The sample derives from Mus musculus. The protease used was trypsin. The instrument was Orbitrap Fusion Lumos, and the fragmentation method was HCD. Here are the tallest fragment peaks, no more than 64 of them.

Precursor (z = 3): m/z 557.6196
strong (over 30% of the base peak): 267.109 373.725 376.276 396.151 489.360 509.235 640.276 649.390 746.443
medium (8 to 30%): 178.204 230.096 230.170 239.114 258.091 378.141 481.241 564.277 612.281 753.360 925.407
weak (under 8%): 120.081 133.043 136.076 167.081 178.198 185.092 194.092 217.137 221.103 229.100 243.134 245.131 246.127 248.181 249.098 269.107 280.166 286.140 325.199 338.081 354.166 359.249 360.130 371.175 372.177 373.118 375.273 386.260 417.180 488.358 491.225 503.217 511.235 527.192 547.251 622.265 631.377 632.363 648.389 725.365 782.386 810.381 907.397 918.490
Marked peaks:
y2	489.36
y1	376.28
y3	649.39
b4	509.24
b5	640.28
y4	746.44
b2	267.11
y4(2+)	373.73
b3	396.15
b3-18	378.14
b8	925.41
int. PC[Carbamidomethyl]	258.09
int. PC[Carbamidomethyl]-28	230.10
whole tag	230.17
a4	481.24
a2	239.11
b6	753.36
a5	612.28
b2-18	249.10
int. LGD	286.14
int. EEL	372.18
b7	810.38
y3(2+)	325.20
immonium C(cam)	133.04
int. EEL-18	354.17
y3-17	632.36
a6	725.37
b5-18	622.27
b8-18	907.40
int. LM-28	217.14
b4-18	491.23
int. MLGD	417.18
int. EL	243.13
int. PC[Carbamidomethyl]L	371.18
int. LM	245.13
y1-17	359.25
int. EELM	503.22
y3-18	631.38
y6	918.49
int. DPC[Carbamidomethyl]	373.12
a7	782.39
Best match: HEELMLGDPC[Carbamidomethyl]LK[TMT6plex]
Posterior probability: 0.99
Mods: carbamidomethylation on C10 and a TMT 6/10/11-plex tag on K12 | Chemical formula: C69[13C]4H120N17[15N]O22S2 | Calculated mass: 1669.8371 Da | Precursor error: -0.0 ppm | Bond coverage: 10 of 11 | Neutral mass: 1669.837 Da